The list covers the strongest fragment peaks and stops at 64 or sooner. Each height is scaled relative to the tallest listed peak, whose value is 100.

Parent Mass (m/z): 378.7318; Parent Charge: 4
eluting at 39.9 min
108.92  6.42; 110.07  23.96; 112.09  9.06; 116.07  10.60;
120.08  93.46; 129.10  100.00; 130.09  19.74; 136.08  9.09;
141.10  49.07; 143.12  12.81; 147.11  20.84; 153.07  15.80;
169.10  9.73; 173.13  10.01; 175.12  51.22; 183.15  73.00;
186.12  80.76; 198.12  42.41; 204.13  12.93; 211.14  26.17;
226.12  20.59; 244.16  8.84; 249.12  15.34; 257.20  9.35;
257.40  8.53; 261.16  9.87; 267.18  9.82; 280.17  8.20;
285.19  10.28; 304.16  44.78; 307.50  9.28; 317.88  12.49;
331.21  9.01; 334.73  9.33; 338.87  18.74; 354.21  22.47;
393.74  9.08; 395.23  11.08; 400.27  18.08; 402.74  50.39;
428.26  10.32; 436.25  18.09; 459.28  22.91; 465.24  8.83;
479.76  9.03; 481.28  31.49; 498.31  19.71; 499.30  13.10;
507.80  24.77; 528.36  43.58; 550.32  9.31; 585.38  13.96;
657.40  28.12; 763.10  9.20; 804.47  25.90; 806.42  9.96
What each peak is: 147.11 = y1+ +K; 244.16 = y2+ +P; 400.27 = y3+ +R; 528.36 = y4+ +K; 657.40 = y5+ +E; 804.47 = y6+ +F; 402.74 = y6++; 459.28 = y7++ +L; 507.80 = y8++ +P; 338.87 = y8+++; 186.12 = b1+ +[+57.0215]-K; 285.19 = b2+ +V; 498.31 = b4+ +VN; 428.26 = b7++ +PLF; 129.10 = y1-H2O+; 130.09 = y1-NH3+; 393.74 = y6-H2O++; 499.30 = y8-NH3++; 267.18 = b2-H2O+; 481.28 = b4-NH3+; 257.20 = a2+; 183.15 = internal PL-CO; 211.14 = internal PL; 261.16 = internal LF; 112.09 = imm R-NH3; 120.08 = imm F
Proposed peptides:
* [+57.0215]-KVVNPLFEKRPK - moderate
* K[+57.0215]VVNPLFEKRPK - very weak
From protein: Large ribosomal subunit protein eL8 (Rpl7a, P12970) | Protein's organism: Mus musculus

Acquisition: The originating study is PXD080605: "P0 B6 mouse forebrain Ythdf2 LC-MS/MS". The sample was taken from Mus musculus. Recorded for this sample: strain: C57BL/6; material: forebrain; time: postnatal day 0; genotype: wild type; treatment: Ythdf2 antibody pull-down; extract: co-immunoprecipitation, in-gel digest. Enzymatic digestion was performed using trypsin. Instrument = Q Exactive Plus; fragmentation = HCD.